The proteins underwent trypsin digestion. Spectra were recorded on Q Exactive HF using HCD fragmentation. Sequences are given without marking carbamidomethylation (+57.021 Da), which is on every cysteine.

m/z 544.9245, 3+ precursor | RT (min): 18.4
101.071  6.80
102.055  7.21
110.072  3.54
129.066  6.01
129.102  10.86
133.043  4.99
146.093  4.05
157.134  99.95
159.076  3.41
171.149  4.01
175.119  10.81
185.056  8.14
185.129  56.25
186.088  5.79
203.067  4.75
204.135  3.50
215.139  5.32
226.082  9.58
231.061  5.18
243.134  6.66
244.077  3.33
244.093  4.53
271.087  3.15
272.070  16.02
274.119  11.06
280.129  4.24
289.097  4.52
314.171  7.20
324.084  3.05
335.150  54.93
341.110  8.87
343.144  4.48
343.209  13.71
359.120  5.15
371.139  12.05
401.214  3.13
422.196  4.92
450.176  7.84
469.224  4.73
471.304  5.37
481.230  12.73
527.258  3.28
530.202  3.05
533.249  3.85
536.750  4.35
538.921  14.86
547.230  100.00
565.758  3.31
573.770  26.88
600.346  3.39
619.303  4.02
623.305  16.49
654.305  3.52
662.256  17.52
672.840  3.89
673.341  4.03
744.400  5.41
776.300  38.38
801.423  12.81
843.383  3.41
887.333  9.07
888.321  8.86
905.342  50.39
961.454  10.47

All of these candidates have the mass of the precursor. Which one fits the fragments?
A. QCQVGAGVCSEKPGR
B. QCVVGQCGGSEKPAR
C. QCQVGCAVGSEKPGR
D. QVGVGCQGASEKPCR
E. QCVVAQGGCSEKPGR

(B)
A count of matched b and y ions gives 3 for A, 13 for B, 3 for C, 2 for D and 5 for E.

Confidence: near certain, 99%
Marked peaks:
a1	101.071
immonium E	102.055
immonium C(cam)	133.043
y1	175.119
b2-H2O	271.087
b2-NH3	272.070
b2	289.097
y3	343.209
b3-NH3	371.139
y8^2+	401.214
b4-H2O	469.224
y4	471.304
y9^2+	481.230
y10-NH3^2+	536.750
precursor-H2O^3+	538.921
y11^2+	573.770
y5	600.346
y12^2+	623.305
b6-H2O	654.305
y13^2+	672.840
y13^2+ M+1	673.341
y7	744.400
y8	801.423
y9	961.454